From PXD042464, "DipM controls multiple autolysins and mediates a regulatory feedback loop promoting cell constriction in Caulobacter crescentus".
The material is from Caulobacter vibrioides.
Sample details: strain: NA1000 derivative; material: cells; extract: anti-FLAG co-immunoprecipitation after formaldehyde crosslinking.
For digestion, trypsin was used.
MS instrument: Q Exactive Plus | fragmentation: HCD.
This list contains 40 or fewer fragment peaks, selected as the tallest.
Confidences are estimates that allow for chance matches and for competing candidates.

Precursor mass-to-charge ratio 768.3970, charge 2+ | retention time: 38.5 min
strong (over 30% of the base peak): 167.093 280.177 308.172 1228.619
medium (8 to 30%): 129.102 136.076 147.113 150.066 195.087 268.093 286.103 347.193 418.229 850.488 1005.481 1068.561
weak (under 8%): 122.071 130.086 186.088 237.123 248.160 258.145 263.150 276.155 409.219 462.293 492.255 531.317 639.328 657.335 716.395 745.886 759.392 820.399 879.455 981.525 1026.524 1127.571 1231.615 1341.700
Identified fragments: {"147.113": "y1", "276.155": "y2", "347.193": "y3", "418.229": "y4", "531.317": "y5", "716.395": "y7", "879.455": "y8", "1026.524": "y9", "1127.571": "y10", "1228.619": "y11", "1341.700": "y12", "195.087": "b1", "308.172": "b2", "409.219": "b3", "657.335": "b5", "820.399": "b6", "1005.481": "b8", "129.102": "y1-H2O", "130.086": "y1-NH3", "258.145": "y2-H2O", "492.255": "b4-H2O", "639.328": "b5-H2O", "167.093": "a1", "280.177": "a2", "759.392": "precursor-H2O^2", "186.088": "GQ internal", "136.076": "immonium Y"}
Peptide candidates:
#1 [Carbamidomethyl]-HITTFYGQLAAEK [weak]
#2 H[Carbamidomethyl]ITTFYGQLAAEK [weak]
Neutral mass: 1534.779 Da